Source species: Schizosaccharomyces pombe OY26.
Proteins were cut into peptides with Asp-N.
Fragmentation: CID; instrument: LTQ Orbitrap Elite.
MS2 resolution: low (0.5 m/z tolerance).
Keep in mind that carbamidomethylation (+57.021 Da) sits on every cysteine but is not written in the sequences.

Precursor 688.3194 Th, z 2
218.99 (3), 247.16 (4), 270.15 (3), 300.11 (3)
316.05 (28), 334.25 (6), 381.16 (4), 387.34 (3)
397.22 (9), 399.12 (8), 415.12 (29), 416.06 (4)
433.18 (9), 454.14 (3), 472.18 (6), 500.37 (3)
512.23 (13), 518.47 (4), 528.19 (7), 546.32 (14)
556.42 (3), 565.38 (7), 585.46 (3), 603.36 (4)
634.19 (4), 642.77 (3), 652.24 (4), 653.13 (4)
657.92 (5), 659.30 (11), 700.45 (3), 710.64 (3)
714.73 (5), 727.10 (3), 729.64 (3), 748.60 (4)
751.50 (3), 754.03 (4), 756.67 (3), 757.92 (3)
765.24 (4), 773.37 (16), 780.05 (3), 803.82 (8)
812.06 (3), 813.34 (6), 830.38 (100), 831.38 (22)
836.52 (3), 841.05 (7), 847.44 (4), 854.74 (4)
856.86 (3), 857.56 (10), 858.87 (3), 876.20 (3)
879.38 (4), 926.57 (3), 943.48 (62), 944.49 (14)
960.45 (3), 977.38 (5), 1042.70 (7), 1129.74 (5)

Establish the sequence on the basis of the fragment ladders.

With m/z 688.3194 and charge 2+, the precursor has a neutral mass of 1374.624 Da.

y series | from C-terminus | start H2O + H+ (19.018):
y2 270.15: +251.13 = possibly H + N (order not shown)
y3 399.12: +128.97 = E
y4 512.23: +113.11 = L/I
y5 659.30: +147.07 = F
y6 773.37: +114.07 = N
y7 830.38: +57.01 = G
y8 943.48: +113.10 = L/I
Difference between MH+ and the last y ion: 432.15 = residues left unassigned

Stepping through the b ions from the N-terminus, beginning from a proton (1.007):
b2 247.16: +246.15 = possibly D + M, or F + V, or M(+15.99) + V (order not shown)
b3 334.25: +87.09 = S
b4 433.18: +98.93 = V
b5 546.32: +113.14 = L/I
b6 603.36: +57.04 = G

So far the sequence reads [gap 246.15]SVLGNFLE[gap 251.13], with masses in place of the unread parts. Mass does not tell L from I, so L stands for either.

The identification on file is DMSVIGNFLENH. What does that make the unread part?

Gap 246.15 -> DM (246.067)
Gap 251.13 -> NH (251.102)
Total: 1374.624 Da calculated, 1374.624 Da from the precursor.

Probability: 99%
Matched peaks: a2 at 218.99, b2 at 247.16, y2 at 270.15, b3-H2O at 316.05, b3 at 334.25, y3-H2O at 381.16, y3 at 399.12, b4-H2O at 415.12, b4-H2O 13C at 416.06, b4 at 433.18, y4 at 512.23, b5-H2O at 528.19, b5 at 546.32, b6 at 603.36, y5 at 659.30, y6 at 773.37, y7-NH3 at 813.34, y7 at 830.38, y7 13C at 831.38, b8-NH3 at 847.44, y8 at 943.48, y8 13C at 944.49, b9-NH3 at 960.45